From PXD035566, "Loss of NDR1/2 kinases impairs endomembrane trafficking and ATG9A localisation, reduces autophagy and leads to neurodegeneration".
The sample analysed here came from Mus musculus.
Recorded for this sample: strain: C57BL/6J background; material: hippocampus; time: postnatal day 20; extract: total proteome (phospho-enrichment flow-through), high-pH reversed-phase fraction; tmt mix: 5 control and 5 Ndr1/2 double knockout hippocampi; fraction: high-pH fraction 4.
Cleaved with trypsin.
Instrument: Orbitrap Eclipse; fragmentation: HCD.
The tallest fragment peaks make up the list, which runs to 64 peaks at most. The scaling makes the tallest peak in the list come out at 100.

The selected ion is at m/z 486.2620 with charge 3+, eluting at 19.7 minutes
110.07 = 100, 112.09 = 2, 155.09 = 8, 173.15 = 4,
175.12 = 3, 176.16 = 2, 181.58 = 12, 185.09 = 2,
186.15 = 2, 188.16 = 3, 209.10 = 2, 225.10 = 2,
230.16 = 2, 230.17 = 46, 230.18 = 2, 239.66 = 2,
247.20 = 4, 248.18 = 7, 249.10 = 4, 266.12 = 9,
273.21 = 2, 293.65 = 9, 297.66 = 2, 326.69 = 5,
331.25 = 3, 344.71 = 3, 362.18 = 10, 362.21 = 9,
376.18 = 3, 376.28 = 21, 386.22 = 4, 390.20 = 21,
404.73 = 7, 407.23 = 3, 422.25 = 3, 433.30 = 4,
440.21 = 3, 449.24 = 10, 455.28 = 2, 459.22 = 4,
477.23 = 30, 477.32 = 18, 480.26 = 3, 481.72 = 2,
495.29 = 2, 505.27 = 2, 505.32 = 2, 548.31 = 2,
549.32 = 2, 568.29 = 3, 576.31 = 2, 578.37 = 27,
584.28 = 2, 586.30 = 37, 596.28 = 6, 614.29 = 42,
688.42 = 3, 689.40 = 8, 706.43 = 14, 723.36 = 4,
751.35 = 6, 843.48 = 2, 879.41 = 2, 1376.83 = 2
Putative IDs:
#1 [TMT6plex]-C[Carbamidomethyl]SHHQTTK[TMT6plex], probability 0.99
Molecular formula: C55[13C]8H103N17[15N]2O18S; Precursor error: -1.1 ppm; Intensity explained: 77%; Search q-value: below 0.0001; Source protein: Transmembrane protein 201 (Tmem201, A2A8U2); Position in protein: 124-131; Species: Mus musculus; Order not shown by the fragments: none
Labelled peaks:
- H immonium, 110.07
- internal SH, 225.10
- y2-H2O^2, 230.16
- tag ion, 230.17
- internal HQ, 266.12
- y4-H2O^2, 344.71
- a1, 362.21
- b4^2, 376.18
- y1, 376.28
- b1, 390.20
- y5^2, 422.25
- b5^2, 440.21
- a2, 449.24
- b2-H2O, 459.22
- b2, 477.23
- y2, 477.32
- p-H2O^3, 480.26
- b6-H2O^2, 481.72
- y3, 578.37
- a3, 586.30
- b3-H2O, 596.28
- b3, 614.29
- y4-H2O, 688.42
- y4-NH3, 689.40
- y4, 706.43
- a4, 723.36
- b4, 751.35
- y5, 843.48
- b5, 879.41